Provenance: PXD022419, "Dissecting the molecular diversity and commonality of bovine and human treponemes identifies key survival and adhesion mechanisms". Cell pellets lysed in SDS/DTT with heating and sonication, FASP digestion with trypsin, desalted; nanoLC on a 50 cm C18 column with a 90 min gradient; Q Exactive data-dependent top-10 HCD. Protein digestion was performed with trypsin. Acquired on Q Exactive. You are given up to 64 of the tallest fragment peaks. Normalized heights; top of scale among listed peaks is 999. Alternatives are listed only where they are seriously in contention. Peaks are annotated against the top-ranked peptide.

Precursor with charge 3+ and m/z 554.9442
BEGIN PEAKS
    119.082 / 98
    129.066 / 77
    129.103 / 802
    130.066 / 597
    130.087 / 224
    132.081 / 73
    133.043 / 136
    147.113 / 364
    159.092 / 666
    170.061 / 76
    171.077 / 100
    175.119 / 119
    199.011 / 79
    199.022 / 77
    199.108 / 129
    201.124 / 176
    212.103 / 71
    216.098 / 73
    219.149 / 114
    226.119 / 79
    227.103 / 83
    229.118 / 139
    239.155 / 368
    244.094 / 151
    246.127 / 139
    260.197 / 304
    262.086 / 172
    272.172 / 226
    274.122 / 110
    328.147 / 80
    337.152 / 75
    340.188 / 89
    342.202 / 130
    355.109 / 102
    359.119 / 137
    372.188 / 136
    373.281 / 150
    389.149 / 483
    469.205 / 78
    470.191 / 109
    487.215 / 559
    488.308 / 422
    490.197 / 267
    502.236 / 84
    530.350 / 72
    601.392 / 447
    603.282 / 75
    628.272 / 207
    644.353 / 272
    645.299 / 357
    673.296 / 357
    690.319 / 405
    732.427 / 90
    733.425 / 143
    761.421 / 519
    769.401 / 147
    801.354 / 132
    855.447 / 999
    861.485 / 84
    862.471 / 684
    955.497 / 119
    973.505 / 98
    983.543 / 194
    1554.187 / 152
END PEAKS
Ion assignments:
147.11 → y1
260.20 → y2
373.28 → y3
488.31 → y4
601.39 → y5
761.42 → y6
862.47 → y7
372.19 → b3
487.22 → b4
673.30 → b5
337.15 → b5^2+
801.35 → b6
129.10 → y1-H2O
130.09 → y1-NH3
973.51 → y8-NH3
226.12 → b2-NH3
469.21 → b4-H2O
470.19 → b4-NH3
328.15 → b5-H2O^2+
645.30 → a5
342.20 → int(IDI)
359.12 → int(NED)
389.15 → int(C[+57.0215]ID)
490.20 → int(TC[+57.0215]ID)
502.24 → int(C[+57.0215]IDI)
133.04 → imm C(cam)
159.09 → imm W
Putative peptide: KNEDWQTC[+57.0215]IDILK (99%)
Modifications: carbamidomethylation on C8
Intensity explained: 55%
Bonds covered: 10 of 12
Measured neutral mass: 1661.811 Da